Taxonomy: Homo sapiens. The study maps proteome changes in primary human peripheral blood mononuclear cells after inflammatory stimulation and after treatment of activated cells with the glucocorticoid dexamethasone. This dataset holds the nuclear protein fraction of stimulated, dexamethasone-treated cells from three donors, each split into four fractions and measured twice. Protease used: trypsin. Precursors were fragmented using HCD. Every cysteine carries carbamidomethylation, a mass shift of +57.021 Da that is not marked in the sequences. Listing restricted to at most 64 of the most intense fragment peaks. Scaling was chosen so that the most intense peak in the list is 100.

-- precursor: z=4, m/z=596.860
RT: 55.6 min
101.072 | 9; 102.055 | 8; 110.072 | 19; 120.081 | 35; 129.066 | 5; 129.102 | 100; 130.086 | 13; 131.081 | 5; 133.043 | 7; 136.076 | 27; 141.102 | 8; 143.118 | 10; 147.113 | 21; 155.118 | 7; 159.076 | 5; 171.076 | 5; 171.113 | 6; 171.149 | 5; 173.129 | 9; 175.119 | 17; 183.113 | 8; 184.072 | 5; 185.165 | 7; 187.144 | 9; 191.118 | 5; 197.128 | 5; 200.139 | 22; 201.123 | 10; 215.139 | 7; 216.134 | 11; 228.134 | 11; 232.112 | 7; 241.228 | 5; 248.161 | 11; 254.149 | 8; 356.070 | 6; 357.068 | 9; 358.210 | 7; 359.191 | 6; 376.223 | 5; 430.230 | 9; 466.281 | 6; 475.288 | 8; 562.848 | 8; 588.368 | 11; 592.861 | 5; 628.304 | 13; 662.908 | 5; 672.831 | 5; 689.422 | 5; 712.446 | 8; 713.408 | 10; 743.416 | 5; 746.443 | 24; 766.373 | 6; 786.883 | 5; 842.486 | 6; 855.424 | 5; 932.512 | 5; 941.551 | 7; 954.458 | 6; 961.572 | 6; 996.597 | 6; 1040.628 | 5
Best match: NNSRIKLGIKSLVSKGTLVQTK
Est. probability: 0.45
Not ruled out: NNSRIKLGLKSLVSKGTLVQTK 0.45
Leucine and isoleucine cannot be told apart here.
Precursor neutral mass: 2383.411 Da
Annotated peaks for the leading candidate:
| m/z | ion |
|---|---|
| 101.072 | immonium Q |
| 129.102 | y1-H2O |
| 130.086 | y1-NH3 |
| 147.113 | y1 |
| 248.161 | y2 |
| 358.210 | y3-H2O |
| 359.191 | y3-NH3 |
| 376.223 | y3 |
| 475.288 | y4 |
| 562.848 | b10++ |
| 588.368 | y5 |
| 662.908 | b12++ |
| 689.422 | y6 |
| 712.446 | b13++ |
| 713.408 | b6 |
| 746.443 | y7 |
| 961.572 | y9 |
| 996.597 | b9 |